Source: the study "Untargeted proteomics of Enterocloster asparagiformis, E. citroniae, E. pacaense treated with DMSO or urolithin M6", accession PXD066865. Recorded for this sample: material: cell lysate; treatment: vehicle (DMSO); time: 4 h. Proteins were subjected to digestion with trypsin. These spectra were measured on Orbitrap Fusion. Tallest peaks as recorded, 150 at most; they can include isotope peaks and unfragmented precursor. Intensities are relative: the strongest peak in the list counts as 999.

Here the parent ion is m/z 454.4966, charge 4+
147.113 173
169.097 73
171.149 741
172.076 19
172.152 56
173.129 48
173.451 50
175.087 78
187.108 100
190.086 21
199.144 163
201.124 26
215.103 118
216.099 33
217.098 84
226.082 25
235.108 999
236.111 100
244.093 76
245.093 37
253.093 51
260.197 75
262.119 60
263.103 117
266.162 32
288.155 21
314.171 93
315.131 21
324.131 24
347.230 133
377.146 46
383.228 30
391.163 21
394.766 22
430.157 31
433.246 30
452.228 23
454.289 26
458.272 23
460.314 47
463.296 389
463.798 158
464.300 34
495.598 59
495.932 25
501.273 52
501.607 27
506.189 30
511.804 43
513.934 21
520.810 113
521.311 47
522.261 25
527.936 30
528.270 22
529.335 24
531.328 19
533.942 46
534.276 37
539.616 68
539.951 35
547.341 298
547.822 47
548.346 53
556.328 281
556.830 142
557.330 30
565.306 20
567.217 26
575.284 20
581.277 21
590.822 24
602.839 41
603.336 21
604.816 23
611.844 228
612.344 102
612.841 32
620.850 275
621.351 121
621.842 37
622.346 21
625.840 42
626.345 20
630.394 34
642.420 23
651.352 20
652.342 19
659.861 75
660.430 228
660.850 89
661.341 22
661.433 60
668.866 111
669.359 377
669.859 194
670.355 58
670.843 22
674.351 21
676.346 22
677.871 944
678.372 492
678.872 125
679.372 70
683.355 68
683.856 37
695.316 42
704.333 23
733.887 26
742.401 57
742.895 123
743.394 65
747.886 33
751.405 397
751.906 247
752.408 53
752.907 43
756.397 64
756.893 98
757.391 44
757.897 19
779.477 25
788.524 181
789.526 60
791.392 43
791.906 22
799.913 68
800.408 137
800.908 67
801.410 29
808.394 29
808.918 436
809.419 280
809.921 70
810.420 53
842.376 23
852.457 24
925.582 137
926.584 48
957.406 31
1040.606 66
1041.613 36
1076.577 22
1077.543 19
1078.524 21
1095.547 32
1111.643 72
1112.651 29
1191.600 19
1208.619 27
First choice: VVDFNEADHKISLSIK
Match probability: 99%
Mass error: -0.1 ppm
Peaks accounted for: 147.113 y1, 171.149 a2, 172.152 a2 isotope, 173.129 int(IS-CO), 187.108 int(VD-CO), 199.144 b2, 201.124 int(IS), 215.103 int(VD), 216.099 int(NE-CO), 226.082 int(NE-H2O), 235.108 int(DF-CO), 236.111 int(DF-CO) isotope, 244.093 int(NE), 253.093 int(DH), 260.197 y2, 262.119 int(FN), 263.103 int(DF), 266.162 int(HK), 288.155 int(SLS), 314.171 b3, 315.131 int(NEA), 324.131 int(ADH), 347.230 y3, 377.146 int(DFN), 391.163 int(FNE), 394.766 y7²⁺, 430.157 int(NEAD), 452.228 int(ADHK), 460.314 y4, 463.296 y8²⁺, 463.798 y8²⁺ isotope, 464.300 y8²⁺ 2nd isotope, 501.273 y13³⁺, 501.607 y13³⁺ isotope, 506.189 int(DFNE), 511.804 y9-H2O²⁺, 520.810 y9²⁺, 521.311 y9²⁺ isotope, 529.335 y5-H2O, 539.616 y14³⁺, 539.951 y14³⁺ isotope, 547.341 y5, 548.346 y5 isotope, 556.328 y10²⁺, 556.830 y10²⁺ isotope, 557.330 y10²⁺ 2nd isotope, 575.284 b5, 611.844 y11-H2O²⁺, 612.344 y11-H2O²⁺ isotope, 612.841 y11-H2O²⁺ 2nd isotope, 620.850 y11²⁺, 621.351 y11²⁺ isotope, 642.420 y6-H2O, 660.430 y6, 661.433 y6 isotope, 668.866 y12-H2O²⁺, 669.359 y12-NH3²⁺, 669.859 y12-NH3²⁺ isotope, 670.355 y12-NH3²⁺ 2nd isotope, 677.871 y12²⁺, 678.372 y12²⁺ isotope, 678.872 y12²⁺ 2nd isotope, 679.372 y12²⁺ 3rd isotope, 742.401 y13-H2O²⁺, 742.895 y13-NH3²⁺, 743.394 y13-NH3²⁺ isotope, 751.405 y13²⁺, 751.906 y13²⁺ isotope, 752.408 y13²⁺ 2nd isotope, 752.907 y13²⁺ 3rd isotope, 788.524 y7, 789.526 y7 isotope, 799.913 y14-H2O²⁺, 800.408 y14-NH3²⁺, 800.908 y14-NH3²⁺ isotope, 801.410 y14-NH3²⁺ 2nd isotope, 808.918 y14²⁺, 809.419 y14²⁺ isotope, 809.921 y14²⁺ 2nd isotope, 810.420 y14²⁺ 3rd isotope, 925.582 y8, 926.584 y8 isotope, 1040.606 y9, 1041.613 y9 isotope, 1111.643 y10, 1112.651 y10 isotope